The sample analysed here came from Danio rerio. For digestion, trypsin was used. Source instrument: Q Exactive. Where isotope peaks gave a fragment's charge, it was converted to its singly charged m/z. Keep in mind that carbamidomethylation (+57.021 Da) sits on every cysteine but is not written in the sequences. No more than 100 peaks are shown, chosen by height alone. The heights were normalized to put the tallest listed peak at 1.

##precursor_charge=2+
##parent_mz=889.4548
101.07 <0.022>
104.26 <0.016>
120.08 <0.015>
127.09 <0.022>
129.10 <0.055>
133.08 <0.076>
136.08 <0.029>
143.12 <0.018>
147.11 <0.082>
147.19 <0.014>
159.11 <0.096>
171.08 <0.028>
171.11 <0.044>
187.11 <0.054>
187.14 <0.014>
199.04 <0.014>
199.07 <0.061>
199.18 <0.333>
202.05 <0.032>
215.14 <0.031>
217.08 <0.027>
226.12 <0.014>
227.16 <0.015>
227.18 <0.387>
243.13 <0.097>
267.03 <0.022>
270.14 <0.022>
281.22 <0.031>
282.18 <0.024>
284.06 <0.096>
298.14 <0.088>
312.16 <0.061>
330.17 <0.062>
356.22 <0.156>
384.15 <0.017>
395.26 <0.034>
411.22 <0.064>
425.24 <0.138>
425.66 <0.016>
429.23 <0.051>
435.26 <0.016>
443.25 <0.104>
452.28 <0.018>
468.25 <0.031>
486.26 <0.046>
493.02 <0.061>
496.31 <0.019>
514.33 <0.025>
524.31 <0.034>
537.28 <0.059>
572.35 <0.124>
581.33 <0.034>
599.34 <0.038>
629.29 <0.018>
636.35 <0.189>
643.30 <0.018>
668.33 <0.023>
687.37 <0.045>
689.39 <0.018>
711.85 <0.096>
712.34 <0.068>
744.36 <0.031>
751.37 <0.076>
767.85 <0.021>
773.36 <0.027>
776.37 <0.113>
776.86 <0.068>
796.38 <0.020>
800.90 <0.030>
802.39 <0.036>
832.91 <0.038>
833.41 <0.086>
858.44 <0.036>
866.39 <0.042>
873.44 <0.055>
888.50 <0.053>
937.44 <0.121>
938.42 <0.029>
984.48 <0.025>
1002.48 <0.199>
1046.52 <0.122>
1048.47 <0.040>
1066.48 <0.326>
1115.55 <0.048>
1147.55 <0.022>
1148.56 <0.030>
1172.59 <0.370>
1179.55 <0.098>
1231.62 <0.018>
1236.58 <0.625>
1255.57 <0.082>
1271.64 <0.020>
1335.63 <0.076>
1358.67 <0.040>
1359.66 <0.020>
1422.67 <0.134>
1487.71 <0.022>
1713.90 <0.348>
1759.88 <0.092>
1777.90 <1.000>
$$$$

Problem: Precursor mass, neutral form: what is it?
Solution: 1776.895 Da, where the mass equals 2 times (m/z − 1.00728).

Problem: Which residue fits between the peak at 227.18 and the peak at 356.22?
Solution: Gap 129.04: glutamate (E), residue mass 129.04.

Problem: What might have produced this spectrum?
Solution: ILESVGIEADDVRM[Oxidation]SK 99%

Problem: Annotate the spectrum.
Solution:
* 129.10 = y1-H2O
* 143.12 = GI-CO internal
* 147.11 = y1
* 159.11 = SV-CO internal
* 171.11 = GI internal
* 187.11 = SV internal
* 199.07 = ES-H2O internal
* 199.18 = a2
* 215.14 = LE-CO internal
* 217.08 = ES internal
* 227.18 = b2
* 243.13 = LE internal
* 312.16 = LES-H2O internal
* 330.17 = LES internal
* 356.22 = b3
* 425.24 = b4-H2O
* 429.23 = LESV internal
* 443.25 = b4
* 524.31 = b5-H2O
* 537.28 = y4
* 572.35 = y5-CH4SO
* 581.33 = b6-H2O
* 599.34 = b6
* 636.35 = y5
* 668.33 = y12(2+)
* 711.85 = y13(2+)
* 712.34 = y13(2+)+i
* 744.36 = y14-CH4SO(2+)
* 751.37 = y6
* 767.85 = y14-NH3(2+)
* 776.37 = y14(2+)
* 832.91 = y15(2+)
* 873.44 = y8-CH4SO
* 937.44 = y8
* 1002.48 = y9-CH4SO
* 1048.47 = y9-H2O
* 1066.48 = y9
* 1172.59 = y11-CH4SO
* 1179.55 = y10
* 1236.58 = y11
* 1422.67 = y13
* 1777.90 = precursor